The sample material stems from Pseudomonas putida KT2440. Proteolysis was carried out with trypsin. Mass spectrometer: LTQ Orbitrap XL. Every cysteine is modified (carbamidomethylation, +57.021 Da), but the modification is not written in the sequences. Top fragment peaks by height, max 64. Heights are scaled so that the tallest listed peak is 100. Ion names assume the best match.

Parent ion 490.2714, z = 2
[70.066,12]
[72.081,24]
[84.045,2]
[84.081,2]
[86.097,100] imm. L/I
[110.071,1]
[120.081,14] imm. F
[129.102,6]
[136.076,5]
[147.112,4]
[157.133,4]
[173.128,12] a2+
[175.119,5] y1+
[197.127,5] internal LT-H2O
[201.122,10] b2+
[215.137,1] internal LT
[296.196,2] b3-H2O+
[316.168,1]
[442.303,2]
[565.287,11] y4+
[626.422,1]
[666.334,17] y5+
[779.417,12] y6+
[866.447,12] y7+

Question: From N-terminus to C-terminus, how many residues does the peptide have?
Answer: It contains 8 residues.

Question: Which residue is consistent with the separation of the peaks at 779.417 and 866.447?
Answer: The match is serine (S): gap 87.030, residue mass 87.032.

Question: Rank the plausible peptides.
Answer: LSLTGWFR (confidence 0.99)

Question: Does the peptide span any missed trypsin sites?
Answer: None were missed.

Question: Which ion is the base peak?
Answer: m/z 86.097 is imm. L/I: the immonium ion of leucine or isoleucine.